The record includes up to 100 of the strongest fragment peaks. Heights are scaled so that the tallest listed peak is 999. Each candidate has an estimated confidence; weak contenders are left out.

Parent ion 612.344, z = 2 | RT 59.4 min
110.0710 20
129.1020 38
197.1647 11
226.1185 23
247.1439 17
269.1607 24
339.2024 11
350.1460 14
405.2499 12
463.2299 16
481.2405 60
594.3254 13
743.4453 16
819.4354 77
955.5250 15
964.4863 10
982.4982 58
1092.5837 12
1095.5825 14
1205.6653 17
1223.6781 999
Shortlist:
#1 KIYPQIPDHL | secure, 99%
Modifications: none
Formula: C58H90N14O15
Theoretical neutral mass: 1222.6710 Da
Intensity explained: 93%
Bonds covered: 7 of 9
Precursor neutral mass: 1222.673 Da
Order not fixed by the main ion series: P4-Q5, P7-D8
Fragment ions: 1223.6781: p+ | 819.4354: y7+ | 481.2405: y4+ | 982.4982: y8+ | 269.1607: y2+ | 110.0710: imm(H) | 463.2299: y4-H2O+ | 743.4453: b6+ | 955.5250: b8+ | 350.1460: internal PDH | 1095.5825: y9+ | 594.3254: y5+ | 405.2499: b3+ | 1092.5837: b9+ | 339.2024: internal PQI | 964.4863: y8-H2O+

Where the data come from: Taxonomy: Homo sapiens. Recorded for this sample: run type: fraction series; strain: SK-N-MC expressing HLA-A*02:01; material: cells; health: Ewing sarcoma; treatment: untreated; extract: HLA class I peptides (bb7.2 immunoprecipitation); fraction: 2. The peptides were analyzed without enzymatic digestion. Which instrument? Orbitrap Fusion.